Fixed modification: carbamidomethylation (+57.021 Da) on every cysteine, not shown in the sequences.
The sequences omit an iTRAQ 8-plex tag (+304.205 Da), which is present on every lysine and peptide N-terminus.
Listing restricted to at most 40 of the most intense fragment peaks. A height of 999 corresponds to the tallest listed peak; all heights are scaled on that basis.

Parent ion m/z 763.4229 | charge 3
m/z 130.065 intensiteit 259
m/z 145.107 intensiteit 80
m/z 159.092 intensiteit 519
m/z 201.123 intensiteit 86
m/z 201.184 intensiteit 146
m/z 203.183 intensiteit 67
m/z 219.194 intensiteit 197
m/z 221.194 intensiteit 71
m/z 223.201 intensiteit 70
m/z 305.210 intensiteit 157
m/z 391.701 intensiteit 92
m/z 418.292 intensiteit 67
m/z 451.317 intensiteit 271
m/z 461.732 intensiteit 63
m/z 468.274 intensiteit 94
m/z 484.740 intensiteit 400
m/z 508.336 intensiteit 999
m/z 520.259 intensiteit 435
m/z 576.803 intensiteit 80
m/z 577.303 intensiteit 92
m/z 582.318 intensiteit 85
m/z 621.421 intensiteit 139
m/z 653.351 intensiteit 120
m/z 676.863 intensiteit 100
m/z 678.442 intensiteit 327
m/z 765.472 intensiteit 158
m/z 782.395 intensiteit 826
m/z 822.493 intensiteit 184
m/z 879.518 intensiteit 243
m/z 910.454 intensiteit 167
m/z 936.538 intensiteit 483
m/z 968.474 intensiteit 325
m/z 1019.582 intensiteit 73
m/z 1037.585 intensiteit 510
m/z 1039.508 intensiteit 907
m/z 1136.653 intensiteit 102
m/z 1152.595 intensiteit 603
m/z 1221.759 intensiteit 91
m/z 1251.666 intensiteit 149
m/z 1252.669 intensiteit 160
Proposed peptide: YNAEWALVTGGGSGIGK, probability 99%
Chemical formula: C89[13C]14H162N26[15N]2O30
Calculated monoisotopic mass: 2287.2422 Da
Error: +2.0 ppm
Explained intensity: 75%
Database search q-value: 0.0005
Neutral mass: 2287.247 Da
Order not fixed by the main ion series: none
Ion assignments: 451.317 y1+; 508.336 y2+; 621.421 y3+; 678.442 y4+; 765.472 y5+; 822.493 y6+; 879.518 y7+; 936.538 y8+; 1037.585 y9+; 1136.653 y10+; 468.274 b1+; 582.318 b2+; 653.351 b3+; 782.395 b4+; 968.474 b5+; 1039.508 b6+; 1152.595 b7+; 1251.666 b8+; 1019.582 y9-H2O+; 201.123 internal-VT; 159.092 immonium W; 305.210 whole tag; 1252.669 b8+ M+1

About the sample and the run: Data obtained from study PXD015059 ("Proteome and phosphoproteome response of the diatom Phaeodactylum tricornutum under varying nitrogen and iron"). The sample material stems from Phaeodactylum tricornutum. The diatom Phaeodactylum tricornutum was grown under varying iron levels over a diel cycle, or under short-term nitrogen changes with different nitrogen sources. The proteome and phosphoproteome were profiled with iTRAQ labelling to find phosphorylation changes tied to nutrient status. The sample: material: cells. Proteolysis was carried out with trypsin. The instrument in this experiment was LTQ Orbitrap Velos.